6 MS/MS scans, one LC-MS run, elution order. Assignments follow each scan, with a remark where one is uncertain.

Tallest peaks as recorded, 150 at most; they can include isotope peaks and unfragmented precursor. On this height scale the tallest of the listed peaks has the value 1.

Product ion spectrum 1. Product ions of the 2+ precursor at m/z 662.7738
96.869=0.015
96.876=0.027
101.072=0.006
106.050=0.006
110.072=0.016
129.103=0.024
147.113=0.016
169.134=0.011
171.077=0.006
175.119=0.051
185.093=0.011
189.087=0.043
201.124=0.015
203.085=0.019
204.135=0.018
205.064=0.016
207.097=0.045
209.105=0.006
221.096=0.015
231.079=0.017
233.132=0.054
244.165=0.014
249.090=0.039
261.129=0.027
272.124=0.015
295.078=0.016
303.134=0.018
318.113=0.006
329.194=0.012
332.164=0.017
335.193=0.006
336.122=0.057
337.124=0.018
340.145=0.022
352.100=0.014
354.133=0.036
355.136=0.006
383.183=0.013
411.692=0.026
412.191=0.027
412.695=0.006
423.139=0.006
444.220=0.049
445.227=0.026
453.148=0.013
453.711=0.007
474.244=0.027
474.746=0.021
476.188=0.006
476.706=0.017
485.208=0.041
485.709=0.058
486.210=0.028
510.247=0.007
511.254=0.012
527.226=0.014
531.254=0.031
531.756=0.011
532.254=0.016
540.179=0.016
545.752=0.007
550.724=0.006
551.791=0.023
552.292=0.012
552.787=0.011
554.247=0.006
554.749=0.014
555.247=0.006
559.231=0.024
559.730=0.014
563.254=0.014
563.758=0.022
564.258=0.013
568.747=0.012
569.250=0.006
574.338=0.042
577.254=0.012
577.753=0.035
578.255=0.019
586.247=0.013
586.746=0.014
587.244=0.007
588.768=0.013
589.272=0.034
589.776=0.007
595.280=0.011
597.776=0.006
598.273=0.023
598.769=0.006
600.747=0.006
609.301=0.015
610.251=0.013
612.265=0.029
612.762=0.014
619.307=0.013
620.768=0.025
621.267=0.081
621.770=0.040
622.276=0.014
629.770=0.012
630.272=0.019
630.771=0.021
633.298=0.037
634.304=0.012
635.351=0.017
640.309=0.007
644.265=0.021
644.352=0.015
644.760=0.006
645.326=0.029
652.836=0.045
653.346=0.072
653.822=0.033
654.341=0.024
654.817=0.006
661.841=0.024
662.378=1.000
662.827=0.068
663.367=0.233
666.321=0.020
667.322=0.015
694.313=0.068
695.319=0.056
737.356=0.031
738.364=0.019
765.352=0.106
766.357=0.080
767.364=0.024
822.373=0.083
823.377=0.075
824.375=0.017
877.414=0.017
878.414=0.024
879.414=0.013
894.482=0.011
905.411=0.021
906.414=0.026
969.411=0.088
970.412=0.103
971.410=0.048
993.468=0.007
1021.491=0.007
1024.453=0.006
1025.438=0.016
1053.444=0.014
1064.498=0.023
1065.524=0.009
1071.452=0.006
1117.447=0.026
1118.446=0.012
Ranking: no confident match

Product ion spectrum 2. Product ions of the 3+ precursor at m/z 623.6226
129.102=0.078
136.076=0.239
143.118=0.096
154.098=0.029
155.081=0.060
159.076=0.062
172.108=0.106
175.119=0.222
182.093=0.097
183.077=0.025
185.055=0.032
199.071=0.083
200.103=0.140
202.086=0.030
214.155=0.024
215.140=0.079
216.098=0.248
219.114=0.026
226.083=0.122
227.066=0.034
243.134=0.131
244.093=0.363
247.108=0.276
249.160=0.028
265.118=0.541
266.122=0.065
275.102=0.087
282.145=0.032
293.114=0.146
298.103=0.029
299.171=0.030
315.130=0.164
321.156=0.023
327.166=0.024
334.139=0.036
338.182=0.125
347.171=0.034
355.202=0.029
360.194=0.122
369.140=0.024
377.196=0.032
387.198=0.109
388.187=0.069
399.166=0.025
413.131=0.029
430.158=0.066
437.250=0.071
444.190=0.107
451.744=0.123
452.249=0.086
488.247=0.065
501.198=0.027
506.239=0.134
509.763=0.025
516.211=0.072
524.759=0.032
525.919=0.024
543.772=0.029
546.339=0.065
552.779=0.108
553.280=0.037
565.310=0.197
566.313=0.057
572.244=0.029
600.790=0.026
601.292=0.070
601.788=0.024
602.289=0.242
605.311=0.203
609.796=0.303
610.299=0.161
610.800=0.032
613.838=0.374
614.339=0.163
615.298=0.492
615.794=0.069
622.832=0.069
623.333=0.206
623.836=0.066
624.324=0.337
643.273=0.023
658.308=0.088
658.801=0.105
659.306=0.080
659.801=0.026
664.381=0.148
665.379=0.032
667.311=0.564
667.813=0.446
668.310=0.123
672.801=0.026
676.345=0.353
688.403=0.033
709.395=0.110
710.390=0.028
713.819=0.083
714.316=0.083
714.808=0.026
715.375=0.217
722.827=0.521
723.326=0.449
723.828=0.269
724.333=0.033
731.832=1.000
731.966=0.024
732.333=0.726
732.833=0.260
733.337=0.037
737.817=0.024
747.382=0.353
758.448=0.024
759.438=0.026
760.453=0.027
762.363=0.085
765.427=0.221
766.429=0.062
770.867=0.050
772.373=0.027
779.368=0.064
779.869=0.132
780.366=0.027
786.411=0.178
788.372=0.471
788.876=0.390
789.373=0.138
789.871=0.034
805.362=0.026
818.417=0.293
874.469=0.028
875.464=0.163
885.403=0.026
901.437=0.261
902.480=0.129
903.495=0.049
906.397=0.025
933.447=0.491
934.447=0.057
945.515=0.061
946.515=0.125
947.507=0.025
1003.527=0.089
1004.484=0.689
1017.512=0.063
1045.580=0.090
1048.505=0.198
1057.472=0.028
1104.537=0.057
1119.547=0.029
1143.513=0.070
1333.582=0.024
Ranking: unidentified
Seems to contain ions of: NEADAAAVEAMR (2+), giving y1 175.119, b2 244.093, b3 315.130, y3 377.196, b4 430.158, y4 506.239, y5 605.311, b7 643.273, y6 676.345, y7 747.382, y8 818.417, y9 933.447, y10 1004.484

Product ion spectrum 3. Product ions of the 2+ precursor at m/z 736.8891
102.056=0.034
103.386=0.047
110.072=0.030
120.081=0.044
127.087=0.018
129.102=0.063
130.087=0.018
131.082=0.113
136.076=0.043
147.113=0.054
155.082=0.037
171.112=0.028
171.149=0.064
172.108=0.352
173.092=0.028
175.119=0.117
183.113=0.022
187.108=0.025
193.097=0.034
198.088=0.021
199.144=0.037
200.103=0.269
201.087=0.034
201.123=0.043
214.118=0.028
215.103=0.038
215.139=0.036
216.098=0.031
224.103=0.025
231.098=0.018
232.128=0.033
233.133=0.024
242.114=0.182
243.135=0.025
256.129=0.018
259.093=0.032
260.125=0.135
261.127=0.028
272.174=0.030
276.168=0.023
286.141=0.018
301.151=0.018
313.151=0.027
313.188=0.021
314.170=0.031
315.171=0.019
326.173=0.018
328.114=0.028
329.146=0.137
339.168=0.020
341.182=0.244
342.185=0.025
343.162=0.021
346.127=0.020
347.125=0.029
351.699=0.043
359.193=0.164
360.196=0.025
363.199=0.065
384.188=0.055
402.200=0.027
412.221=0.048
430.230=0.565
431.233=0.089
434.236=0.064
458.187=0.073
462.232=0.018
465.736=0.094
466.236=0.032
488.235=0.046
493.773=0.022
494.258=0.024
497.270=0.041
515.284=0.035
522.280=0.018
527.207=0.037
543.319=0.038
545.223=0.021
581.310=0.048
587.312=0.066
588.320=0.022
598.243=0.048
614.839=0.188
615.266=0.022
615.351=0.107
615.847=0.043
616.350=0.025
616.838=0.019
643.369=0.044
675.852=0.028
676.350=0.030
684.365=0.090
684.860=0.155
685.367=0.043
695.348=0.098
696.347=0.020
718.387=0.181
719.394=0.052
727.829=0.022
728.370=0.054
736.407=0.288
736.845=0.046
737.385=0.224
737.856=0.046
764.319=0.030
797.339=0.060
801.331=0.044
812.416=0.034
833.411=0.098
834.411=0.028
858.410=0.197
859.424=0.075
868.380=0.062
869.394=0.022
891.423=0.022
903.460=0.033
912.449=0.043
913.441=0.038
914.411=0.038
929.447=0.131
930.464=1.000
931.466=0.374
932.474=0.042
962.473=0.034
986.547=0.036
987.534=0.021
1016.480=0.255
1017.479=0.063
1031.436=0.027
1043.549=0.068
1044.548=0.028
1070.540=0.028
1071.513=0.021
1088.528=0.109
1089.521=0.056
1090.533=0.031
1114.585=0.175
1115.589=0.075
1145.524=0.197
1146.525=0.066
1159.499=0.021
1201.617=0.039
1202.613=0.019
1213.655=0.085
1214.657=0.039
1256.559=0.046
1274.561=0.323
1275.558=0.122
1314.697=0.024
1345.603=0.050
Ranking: not identified

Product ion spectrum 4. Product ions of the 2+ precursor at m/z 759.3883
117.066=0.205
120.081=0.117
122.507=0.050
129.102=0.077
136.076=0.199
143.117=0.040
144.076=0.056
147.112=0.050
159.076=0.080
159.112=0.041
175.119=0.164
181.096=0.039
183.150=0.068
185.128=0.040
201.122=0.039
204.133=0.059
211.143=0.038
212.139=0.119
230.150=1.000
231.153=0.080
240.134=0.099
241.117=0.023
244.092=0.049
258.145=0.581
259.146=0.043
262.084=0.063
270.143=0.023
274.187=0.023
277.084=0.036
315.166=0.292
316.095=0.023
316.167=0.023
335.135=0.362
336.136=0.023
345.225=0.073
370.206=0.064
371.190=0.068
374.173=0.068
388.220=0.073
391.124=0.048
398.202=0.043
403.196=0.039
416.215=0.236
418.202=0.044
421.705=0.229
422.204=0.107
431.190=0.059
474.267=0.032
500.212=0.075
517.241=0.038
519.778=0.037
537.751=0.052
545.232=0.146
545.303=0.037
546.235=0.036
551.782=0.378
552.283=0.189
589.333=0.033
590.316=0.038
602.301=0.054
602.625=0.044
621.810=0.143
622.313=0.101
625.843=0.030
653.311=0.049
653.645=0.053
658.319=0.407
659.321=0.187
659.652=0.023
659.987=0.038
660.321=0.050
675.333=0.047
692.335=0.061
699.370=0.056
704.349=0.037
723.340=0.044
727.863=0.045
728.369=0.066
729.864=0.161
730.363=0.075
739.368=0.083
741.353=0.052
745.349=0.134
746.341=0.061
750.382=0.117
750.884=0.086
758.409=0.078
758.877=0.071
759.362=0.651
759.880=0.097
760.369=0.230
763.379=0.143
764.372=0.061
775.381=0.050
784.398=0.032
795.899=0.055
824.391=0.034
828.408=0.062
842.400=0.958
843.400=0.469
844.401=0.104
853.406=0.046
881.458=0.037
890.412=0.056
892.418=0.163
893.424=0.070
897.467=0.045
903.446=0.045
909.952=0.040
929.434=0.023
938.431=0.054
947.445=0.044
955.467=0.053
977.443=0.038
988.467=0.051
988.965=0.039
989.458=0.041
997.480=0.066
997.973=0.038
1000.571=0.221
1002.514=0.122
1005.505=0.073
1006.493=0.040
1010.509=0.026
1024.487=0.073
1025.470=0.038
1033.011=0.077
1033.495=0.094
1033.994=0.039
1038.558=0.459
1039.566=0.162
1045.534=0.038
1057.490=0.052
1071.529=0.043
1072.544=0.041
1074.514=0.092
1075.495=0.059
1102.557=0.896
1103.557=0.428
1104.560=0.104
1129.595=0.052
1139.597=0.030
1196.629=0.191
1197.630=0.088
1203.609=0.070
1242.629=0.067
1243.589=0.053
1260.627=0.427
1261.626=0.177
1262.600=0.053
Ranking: unidentified

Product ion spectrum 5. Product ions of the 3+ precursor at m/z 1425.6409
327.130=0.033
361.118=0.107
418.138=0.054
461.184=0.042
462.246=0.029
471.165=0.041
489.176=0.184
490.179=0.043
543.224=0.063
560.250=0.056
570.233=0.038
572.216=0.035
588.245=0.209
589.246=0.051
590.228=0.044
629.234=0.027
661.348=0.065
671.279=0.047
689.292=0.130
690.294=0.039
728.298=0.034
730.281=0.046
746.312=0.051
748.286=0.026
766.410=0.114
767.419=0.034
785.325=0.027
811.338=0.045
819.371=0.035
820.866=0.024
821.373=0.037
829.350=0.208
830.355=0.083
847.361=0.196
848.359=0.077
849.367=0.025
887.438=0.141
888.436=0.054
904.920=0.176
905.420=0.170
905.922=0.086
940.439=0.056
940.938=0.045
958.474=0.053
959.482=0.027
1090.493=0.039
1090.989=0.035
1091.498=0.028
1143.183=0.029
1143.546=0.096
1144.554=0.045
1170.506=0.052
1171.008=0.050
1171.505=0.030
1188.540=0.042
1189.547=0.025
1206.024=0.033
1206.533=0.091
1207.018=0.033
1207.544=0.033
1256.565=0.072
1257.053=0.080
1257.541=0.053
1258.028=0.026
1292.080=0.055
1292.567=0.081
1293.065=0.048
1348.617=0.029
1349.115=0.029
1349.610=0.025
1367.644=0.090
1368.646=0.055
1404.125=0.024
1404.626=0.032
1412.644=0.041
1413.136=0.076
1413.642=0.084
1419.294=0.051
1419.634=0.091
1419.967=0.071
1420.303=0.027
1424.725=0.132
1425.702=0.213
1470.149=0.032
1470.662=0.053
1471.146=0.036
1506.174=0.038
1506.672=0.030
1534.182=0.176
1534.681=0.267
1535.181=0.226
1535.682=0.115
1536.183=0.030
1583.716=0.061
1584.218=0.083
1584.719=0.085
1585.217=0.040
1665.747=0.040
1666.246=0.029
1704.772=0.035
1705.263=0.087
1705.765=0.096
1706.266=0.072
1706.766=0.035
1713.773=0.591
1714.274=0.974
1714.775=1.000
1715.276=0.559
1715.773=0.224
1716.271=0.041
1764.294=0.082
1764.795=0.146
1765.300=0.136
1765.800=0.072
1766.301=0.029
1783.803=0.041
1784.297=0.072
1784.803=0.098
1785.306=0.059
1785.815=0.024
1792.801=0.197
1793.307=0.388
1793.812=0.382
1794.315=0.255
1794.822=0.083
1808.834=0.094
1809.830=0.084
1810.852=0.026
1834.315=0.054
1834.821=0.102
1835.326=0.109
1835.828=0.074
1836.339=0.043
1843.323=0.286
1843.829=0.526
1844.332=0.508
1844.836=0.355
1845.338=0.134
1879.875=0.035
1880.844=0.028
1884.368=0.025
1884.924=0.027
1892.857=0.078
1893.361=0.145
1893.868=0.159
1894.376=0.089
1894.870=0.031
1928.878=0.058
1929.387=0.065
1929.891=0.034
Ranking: not identified

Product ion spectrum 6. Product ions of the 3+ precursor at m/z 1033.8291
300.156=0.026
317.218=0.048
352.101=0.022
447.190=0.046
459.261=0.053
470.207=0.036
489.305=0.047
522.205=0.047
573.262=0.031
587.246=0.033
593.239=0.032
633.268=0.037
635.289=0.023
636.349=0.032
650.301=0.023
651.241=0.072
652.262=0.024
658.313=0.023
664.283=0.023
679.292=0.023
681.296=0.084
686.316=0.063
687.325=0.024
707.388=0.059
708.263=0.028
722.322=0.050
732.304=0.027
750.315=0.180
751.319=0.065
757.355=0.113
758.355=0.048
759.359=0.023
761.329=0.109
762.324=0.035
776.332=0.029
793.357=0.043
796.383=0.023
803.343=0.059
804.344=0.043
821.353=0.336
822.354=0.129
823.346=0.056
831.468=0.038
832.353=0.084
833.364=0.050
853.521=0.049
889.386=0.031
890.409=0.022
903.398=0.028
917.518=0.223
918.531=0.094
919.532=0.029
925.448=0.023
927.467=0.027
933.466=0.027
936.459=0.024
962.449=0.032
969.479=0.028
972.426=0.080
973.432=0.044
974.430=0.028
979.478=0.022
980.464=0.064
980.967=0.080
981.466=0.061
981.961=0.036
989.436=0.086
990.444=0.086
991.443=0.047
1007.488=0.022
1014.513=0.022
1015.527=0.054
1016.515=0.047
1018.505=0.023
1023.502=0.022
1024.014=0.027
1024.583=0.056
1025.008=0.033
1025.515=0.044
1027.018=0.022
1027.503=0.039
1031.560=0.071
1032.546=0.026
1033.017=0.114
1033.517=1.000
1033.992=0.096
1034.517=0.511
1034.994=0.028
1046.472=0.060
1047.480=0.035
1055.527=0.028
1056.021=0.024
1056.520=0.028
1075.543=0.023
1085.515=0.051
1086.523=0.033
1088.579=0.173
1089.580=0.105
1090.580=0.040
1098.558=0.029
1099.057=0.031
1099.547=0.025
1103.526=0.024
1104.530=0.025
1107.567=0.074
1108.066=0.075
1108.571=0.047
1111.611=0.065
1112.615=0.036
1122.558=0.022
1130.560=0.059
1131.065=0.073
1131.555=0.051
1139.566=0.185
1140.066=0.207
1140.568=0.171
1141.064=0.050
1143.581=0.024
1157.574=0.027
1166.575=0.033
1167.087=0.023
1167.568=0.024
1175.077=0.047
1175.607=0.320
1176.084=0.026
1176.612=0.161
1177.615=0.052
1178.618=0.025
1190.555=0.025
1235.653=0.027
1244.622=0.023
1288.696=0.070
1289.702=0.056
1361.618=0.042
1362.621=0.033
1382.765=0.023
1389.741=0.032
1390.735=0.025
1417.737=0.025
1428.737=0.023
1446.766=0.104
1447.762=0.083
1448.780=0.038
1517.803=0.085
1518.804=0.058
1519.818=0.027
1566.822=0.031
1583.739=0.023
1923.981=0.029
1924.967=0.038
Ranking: not identified

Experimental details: Conditions of this sample: organism: Synechococcus; treatment: cyanophage infection. Digest: trypsin. Spectra were acquired by HCD fragmentation; the instrument was Q Exactive.